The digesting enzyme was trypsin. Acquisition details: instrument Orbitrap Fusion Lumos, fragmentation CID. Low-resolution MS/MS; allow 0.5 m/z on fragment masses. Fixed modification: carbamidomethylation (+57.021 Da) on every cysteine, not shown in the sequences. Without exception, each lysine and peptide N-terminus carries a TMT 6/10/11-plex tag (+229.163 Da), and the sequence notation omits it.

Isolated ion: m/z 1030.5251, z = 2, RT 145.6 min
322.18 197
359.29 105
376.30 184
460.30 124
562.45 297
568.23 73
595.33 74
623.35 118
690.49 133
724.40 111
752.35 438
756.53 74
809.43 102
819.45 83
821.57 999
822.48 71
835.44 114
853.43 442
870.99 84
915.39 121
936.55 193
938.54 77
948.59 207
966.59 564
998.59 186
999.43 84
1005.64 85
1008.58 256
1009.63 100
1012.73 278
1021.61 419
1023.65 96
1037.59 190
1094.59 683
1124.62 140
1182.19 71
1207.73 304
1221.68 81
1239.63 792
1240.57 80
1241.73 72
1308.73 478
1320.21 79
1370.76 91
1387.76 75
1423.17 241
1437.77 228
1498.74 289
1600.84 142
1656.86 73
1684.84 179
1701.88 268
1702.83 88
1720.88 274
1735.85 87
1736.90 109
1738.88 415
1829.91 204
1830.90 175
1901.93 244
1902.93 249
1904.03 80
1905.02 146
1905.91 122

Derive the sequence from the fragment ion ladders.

The precursor sits at m/z 1030.5251 with charge 2+, so the neutral mass is 2059.036 Da.

y ladder (C-terminus first), start = water + proton (19.018):
y1 376.30: +357.28 = K(+229.16)
y2 562.45: +186.15 = W
y3 690.49: +128.04 = Q
y4 821.57: +131.08 = M
y5 936.55: +114.98 = D
y6 1023.65: +87.10 = S
y7 1094.59: +70.94 = A
y8 1207.73: +113.14 = L/I
y9 1308.73: +101.00 = T
y10 1437.77: +129.04 = E
y11 1600.84: +163.07 = Y
y12 1701.88: +101.04 = T
From the last y ion to the whole peptide (MH+): 358.16 = E with the terminal +229.16

For the b series, read from the N-terminus and start from a proton (1.007):
b1 359.29: +358.28 = E with the terminal +229.16
b2 460.30: +101.01 = T
b3 623.35: +163.05 = Y
b4 752.35: +129.00 = E
b5 853.43: +101.08 = T
b6 966.59: +113.16 = L/I
b7 1037.59: +71.00 = A
b8 1124.62: +87.03 = S
b9 1239.63: +115.01 = D
b10 1370.76: +131.13 = M
b11 1498.74: +127.98 = Q
b12 1684.84: +186.10 = W
Mass difference, last b ion to MH+ minus H2O: 357.19 = K(+229.16)

The spectrum is assigned to ETYETLASDMQWK, calculated mass 2059.034 Da. The masses do not tell L from I, so that choice is not read from the ladders.

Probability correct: 0.99
Peak identities: 821.57 is y4, 1239.63 is b9, 1094.59 is y7, 966.59 is b6, 1308.73 is y9, 853.43 is b5, 752.35 is b4, 1021.61 is precursor-18^2, 1207.73 is y8, 562.45 is y2, 1498.74 is b11, 1701.88 is y12, 1437.77 is y10, 948.59 is b6-18, 936.55 is y5, 1037.59 is b7, 376.30 is y1, 1684.84 is b12, 1600.84 is y11, 1124.62 is b8, 690.49 is y3, 460.30 is b2, 623.35 is b3, 835.44 is b5-18, 724.40 is a4, 359.29 is b1, 1023.65 is y6, 1370.76 is b10, 1702.83 is y12+i, 1005.64 is y6-18, 1221.68 is b9-18, 1240.57 is b9+i, 938.54 is a6, 595.33 is a3, 1656.86 is a12, 822.48 is y4+i